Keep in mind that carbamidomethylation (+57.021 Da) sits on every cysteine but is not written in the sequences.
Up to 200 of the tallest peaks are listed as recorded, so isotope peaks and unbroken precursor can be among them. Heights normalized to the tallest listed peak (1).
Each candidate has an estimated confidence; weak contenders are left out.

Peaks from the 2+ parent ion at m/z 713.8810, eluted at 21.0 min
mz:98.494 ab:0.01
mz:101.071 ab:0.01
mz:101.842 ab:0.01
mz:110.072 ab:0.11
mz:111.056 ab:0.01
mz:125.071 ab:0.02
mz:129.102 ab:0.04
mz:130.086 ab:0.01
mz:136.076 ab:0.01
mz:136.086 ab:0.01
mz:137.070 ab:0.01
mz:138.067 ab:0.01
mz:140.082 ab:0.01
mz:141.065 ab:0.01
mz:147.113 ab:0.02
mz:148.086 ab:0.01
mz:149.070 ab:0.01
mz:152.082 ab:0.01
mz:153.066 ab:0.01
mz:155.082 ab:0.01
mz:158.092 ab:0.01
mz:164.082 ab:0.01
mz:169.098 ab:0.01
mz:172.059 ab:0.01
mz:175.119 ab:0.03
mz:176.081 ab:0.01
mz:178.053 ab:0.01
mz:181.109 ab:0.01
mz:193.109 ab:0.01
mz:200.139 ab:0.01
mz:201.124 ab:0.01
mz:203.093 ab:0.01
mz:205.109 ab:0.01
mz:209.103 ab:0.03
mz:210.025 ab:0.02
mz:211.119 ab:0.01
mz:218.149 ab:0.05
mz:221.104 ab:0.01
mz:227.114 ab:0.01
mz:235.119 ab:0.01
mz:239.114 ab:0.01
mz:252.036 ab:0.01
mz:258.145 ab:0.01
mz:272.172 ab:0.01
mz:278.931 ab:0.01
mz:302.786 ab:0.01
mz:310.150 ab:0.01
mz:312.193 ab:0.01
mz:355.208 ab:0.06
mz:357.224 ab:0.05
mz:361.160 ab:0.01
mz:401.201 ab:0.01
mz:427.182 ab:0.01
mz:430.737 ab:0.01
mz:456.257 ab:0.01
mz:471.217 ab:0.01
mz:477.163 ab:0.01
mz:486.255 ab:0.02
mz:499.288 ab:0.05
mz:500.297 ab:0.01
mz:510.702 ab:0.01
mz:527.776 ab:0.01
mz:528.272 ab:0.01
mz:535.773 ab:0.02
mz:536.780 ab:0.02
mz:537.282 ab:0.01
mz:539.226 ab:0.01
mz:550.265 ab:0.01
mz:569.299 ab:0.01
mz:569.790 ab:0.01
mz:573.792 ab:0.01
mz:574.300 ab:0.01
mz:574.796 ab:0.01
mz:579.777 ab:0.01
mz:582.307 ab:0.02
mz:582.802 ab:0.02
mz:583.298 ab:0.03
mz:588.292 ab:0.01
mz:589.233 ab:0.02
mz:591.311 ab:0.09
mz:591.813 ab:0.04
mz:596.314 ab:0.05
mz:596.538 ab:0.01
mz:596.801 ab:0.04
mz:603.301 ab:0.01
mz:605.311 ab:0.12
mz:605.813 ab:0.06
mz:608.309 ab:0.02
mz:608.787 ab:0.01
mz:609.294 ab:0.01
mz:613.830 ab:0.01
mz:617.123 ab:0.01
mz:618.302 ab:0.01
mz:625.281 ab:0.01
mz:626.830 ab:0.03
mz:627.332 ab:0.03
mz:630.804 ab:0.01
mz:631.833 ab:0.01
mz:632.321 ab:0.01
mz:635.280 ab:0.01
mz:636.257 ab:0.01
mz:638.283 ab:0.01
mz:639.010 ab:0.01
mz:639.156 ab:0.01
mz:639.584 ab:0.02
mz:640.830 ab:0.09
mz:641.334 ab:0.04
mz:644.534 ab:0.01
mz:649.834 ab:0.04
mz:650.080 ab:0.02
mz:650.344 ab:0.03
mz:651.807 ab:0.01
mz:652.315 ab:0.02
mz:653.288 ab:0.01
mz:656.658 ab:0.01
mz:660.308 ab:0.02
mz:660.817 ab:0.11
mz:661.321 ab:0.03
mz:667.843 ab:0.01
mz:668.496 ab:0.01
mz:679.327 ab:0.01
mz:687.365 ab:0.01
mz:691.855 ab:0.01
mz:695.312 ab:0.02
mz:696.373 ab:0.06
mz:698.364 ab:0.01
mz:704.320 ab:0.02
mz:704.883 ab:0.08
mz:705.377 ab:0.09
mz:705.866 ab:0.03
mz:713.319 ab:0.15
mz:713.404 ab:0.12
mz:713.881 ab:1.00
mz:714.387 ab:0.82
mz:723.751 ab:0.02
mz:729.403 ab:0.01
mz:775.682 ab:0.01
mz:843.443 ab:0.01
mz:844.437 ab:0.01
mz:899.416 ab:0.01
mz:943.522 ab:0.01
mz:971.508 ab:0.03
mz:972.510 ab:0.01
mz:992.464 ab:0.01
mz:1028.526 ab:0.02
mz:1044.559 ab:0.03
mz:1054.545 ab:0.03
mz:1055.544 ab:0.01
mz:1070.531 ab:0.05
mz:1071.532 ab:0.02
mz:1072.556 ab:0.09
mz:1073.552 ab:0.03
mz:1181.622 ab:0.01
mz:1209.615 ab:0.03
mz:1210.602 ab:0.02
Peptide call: LSRPFQNQTHAK, 0.99
Molecular formula: C62H99N21O18
Theoretical neutral mass: 1425.7477 Da
Mass error: -0.2 ppm
Backbone bonds with an ion: 8 of 11
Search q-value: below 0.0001
Stretches of unproven order: L1-S2, P4-Q6
Peak labels: y(1) at 147.113; y(2) at 218.149; y(3) at 355.208; y(4) at 456.257; y(6) at 698.364; y(9) at 1070.531; y(9)++ at 535.773; y(10)++ at 613.830; b(2) at 201.124; b(3) at 357.224; b(6) at 729.403; b(7) at 843.443; b(8) at 971.508; b(8)++ at 486.255; b(9) at 1072.556; b(9)++ at 536.780; b(10) at 1209.615; b(10)++ at 605.311; b(11)++ at 640.830; y(1)-H2O at 129.102; y(1)-NH3 at 130.086; y(2)-H2O at 200.139; b(9)-H2O at 1054.545; b(9)-H2O++ at 527.776; b(10)-NH3++ at 596.801; b(11)-NH3++ at 632.321; a(9) at 1044.559; a(10) at 1181.622; precursor-H2O++ at 704.883; precursor-NH3++ at 705.377; precursor++ at 713.881; int HA-CO at 181.109; int HA at 209.103; int TH-CO at 211.119; int TH-H2O at 221.104; int TH at 239.114; int THA at 310.150; imm(Q) at 101.071; imm(H) at 110.072; b(9)++ M+1 at 537.282; b(10)++ M+1 at 605.813; b(11)++ M+1 at 641.334; precursor++ M+1 at 714.387; b(8) M+1 at 972.510; b(9)-H2O M+1 at 1055.544; y(9) M+1 at 1071.532; b(9) M+1 at 1073.552

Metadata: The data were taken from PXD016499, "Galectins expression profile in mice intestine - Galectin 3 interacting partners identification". The sample originates from Mus musculus. Sample conditions: strain: C57BL/6; material: jejunum enterocytes. Proteins were proteolysed with trypsin. Fragmented by HCD.